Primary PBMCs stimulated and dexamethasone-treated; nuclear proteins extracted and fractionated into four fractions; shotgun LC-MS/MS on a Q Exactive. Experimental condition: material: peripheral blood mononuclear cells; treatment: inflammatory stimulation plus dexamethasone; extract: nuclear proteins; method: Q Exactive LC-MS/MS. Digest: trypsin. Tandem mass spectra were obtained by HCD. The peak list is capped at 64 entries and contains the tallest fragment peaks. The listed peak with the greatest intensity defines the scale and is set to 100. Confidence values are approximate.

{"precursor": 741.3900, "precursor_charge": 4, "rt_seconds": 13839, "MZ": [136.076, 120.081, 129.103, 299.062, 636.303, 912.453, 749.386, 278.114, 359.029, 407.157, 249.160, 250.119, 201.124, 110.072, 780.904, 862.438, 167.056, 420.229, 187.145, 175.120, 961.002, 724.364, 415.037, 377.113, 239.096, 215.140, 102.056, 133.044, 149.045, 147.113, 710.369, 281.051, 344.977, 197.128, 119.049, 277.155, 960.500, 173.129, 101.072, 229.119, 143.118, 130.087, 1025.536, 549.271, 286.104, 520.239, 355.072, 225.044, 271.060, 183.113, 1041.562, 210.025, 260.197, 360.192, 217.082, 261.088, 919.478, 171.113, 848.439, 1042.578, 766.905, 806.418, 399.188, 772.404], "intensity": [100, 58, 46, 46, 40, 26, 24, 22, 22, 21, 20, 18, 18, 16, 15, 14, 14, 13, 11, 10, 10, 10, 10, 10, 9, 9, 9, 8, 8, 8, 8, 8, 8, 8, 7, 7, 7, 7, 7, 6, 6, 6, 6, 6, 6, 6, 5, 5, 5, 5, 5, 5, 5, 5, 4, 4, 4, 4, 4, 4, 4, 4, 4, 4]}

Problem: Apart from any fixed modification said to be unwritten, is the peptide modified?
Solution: Affirmative: carbamidomethylation on C22.

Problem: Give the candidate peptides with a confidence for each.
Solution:
1) NYEIKNEADRTLIYITLYISEC[+57.0215]LK - 99%

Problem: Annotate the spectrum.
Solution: 136.076 -> Imm-Y, 129.103 -> y1-H2O, 636.303 -> y5, 912.453 -> y7, 749.386 -> y6, 278.114 -> b2, 407.157 -> b3, 249.160 -> internal IY-CO, 250.119 -> a2, 201.124 -> internal IS, 780.904 -> b13^2, 862.438 -> b14^2, 420.229 -> y3, 187.145 -> internal TL-CO, 961.002 -> b16-H2O^2+i, 724.364 -> b12^2, 377.113 -> internal SEC[+57.0215], 215.140 -> internal TL, 102.056 -> Imm-E, 133.044 -> Imm-C(cam), 147.113 -> y1, 197.128 -> internal TL-H2O, 277.155 -> internal IY, 960.500 -> b16-H2O^2, 173.129 -> internal IS-CO, 130.087 -> y1-NH3, 1025.536 -> y8, 549.271 -> y4, 520.239 -> b4, 183.113 -> internal IS-H2O, 260.197 -> y2, 217.082 -> internal SE, 261.088 -> b2-NH3, 848.439 -> b21^3, 772.404 -> y19^3

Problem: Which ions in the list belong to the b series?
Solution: b2, b3, b4, b12, b13, b14 and b21.